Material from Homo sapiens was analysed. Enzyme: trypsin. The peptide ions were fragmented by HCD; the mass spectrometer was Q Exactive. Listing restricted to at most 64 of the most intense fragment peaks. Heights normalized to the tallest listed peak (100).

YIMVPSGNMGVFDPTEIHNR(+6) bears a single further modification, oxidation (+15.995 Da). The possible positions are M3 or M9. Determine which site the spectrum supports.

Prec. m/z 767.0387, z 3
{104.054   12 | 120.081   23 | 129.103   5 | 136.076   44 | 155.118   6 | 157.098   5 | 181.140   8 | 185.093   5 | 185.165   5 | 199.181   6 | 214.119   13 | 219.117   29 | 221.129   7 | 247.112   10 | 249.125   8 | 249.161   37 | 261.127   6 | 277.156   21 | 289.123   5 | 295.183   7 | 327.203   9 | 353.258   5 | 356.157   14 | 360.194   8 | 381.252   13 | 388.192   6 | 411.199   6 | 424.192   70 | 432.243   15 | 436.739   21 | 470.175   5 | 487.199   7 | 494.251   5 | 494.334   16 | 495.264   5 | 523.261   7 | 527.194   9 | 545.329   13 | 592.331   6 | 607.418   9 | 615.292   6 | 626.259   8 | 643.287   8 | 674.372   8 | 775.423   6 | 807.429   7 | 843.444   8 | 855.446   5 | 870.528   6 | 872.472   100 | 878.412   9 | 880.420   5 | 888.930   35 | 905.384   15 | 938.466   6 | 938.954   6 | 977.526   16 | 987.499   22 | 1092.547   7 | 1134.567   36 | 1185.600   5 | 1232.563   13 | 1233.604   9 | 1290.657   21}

The site is M3, and the peptide is written YIM(ox)VPSGNMGVFDPTEIHNR(+6). Supporting ion data: b3 at 424.192, b8 at 878.412 and y16^2 at 888.930. Fit: M3, not M9.

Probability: 99%
Interpreted peaks: 104.05: immonium M; 120.08: immonium F; 129.10: int GV-CO; 136.08: immonium Y; 157.10: int GV; 181.14: y1; 185.09: int PS; 219.12: int M(ox)V-CO; 247.11: int M(ox)V; 249.16: a2; 261.13: int IM(ox); 277.16: b2; 295.18: y2; 356.16: int PSGN; 360.19: b3-CH4SO; 424.19: b3; 432.24: y3; 436.74: y7^2; 487.20: int PSGNM; 494.25: y8^2; 495.26: a4; 523.26: b4; 545.33: y4; 674.37: y5; 775.42: y6; 855.45: y7-NH3; 872.47: y7; 878.41: b8; 880.42: y16-NH3^2; 888.93: y16^2; 938.47: y17^2; 987.50: y8; 1134.57: y9; 1290.66: y11